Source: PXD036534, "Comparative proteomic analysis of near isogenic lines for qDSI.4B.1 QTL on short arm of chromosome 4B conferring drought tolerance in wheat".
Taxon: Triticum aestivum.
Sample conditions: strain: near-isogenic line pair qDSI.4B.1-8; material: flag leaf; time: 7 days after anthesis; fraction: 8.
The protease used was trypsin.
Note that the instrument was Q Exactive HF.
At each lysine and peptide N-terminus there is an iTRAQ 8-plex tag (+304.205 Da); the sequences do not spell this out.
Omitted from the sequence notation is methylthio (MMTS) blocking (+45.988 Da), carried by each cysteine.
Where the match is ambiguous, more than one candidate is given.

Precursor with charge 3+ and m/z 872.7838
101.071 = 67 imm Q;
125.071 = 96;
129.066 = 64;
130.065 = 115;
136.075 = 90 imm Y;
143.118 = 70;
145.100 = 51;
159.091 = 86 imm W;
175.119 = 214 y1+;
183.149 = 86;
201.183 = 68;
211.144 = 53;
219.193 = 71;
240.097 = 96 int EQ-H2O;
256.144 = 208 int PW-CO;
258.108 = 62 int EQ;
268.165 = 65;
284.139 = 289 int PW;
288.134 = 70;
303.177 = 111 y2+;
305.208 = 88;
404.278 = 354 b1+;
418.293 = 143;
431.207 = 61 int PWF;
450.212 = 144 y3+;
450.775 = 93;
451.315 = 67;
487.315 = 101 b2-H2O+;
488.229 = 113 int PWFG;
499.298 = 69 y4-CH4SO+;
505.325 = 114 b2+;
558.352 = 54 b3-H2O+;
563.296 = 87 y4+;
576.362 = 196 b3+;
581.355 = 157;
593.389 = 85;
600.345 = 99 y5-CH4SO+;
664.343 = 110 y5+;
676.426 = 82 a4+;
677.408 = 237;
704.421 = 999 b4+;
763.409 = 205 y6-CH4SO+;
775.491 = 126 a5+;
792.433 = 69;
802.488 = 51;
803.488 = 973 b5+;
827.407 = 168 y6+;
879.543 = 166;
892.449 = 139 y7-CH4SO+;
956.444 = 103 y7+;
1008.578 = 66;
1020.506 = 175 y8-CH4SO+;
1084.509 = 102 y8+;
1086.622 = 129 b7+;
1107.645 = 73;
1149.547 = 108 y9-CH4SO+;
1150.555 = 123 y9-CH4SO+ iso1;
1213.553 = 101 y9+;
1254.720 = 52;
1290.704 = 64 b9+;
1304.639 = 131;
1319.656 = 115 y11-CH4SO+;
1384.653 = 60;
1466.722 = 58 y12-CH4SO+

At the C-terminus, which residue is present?
That is arginine (R).

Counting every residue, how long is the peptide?
A total of 19 residues.

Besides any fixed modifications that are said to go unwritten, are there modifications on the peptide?
Yes - oxidation on M17.

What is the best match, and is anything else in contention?
1. VTAQVPWFGIEQEYTLM[+15.9949]QR, 99%

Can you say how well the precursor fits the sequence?
The mass error is -2.5 ppm, as the calculated m/z is 872.7860.

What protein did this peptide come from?
Glutamine synthetase (CFC21_019454, A0A9R1E6Q3), residues 174 to 192 (not unique: other genes encoding it, 2).